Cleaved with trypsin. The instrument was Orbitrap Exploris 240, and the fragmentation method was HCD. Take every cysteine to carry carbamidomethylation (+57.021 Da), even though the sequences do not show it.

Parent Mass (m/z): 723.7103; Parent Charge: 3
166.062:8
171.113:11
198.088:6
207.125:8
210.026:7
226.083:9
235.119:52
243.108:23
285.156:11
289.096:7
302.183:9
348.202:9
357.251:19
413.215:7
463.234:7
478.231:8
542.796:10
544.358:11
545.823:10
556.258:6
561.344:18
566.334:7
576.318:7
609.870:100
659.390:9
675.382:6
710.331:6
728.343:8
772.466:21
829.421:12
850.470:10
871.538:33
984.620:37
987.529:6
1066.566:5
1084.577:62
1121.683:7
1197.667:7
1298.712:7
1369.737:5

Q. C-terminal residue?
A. K = lysine.

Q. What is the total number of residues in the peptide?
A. Residue count: 21.

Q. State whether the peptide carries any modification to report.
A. No, none to report.

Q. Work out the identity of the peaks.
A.
ion	m/z
y3	357.251
y8	850.470
y9	987.529
y10	1084.577
y10^2+	542.796
y11	1197.667
y12	1298.712
y13	1369.737
y16^2+	829.421
b2	171.113
b3	285.156
b4	413.215
y10-H2O	1066.566
internal-GCA	289.096
internal-LPH	348.202

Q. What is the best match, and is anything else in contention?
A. GLNQVGCAATLPHSSAFTPLK
Certainty: 99%

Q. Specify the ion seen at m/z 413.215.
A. The peak at m/z 413.215 is the ion b4, which here means the first 4 residues (GLNQ), charge 1+.

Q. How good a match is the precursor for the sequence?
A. +2.0 ppm, based on a calculated m/z of 723.7089.

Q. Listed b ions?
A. b2, b3 and b4.

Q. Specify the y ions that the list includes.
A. y3, y8, y9, y10, y11, y12, y13 and y16.